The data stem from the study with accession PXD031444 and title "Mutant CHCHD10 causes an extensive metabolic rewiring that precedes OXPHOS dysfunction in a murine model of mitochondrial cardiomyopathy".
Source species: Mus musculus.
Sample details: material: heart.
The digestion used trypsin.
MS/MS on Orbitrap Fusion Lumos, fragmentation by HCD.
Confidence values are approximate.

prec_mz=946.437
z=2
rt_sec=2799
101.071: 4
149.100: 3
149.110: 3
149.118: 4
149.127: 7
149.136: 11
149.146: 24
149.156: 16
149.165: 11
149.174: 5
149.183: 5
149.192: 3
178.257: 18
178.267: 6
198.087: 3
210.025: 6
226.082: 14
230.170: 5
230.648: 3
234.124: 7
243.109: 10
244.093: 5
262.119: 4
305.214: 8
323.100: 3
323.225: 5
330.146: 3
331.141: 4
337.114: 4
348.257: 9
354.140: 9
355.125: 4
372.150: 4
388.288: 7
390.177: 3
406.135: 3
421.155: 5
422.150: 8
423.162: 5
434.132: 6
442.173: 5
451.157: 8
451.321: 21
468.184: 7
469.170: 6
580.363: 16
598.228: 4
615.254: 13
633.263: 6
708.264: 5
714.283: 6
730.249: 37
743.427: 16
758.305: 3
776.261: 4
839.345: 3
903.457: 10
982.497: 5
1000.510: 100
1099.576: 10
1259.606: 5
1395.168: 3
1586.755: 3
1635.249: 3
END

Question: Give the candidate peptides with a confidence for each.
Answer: ENQNFC(cam)VPC(cam)YEK(tmtpro)
Est. probability: 0.99
Not ruled out: n/a

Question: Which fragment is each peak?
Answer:
* 101.071 = immonium Q
* 226.082 = b2-H2O
* 234.124 = int NF-CO
* 243.109 = int NQ
* 244.093 = b2
* 262.119 = int NF
* 305.214 = cleaved tag
* 354.140 = b3-H2O
* 355.125 = b3-NH3
* 372.150 = b3
* 390.177 = int QNF
* 421.155 = int PC(cam)Y
* 422.150 = int NFC(cam)
* 451.321 = y1
* 468.184 = b4-H2O
* 469.170 = b4-NH3
* 580.363 = y2
* 615.254 = b5-H2O
* 633.263 = b5
* 743.427 = y3
* 776.261 = b6-NH3
* 903.457 = y4
* 982.497 = y5-H2O
* 1000.510 = y5
* 1099.576 = y6
* 1259.606 = y7

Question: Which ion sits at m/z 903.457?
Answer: mz=903.457; ion=y4; description=the last 4 residues (CYEK), charge 1+

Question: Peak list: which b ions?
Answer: b2, b3 and b5.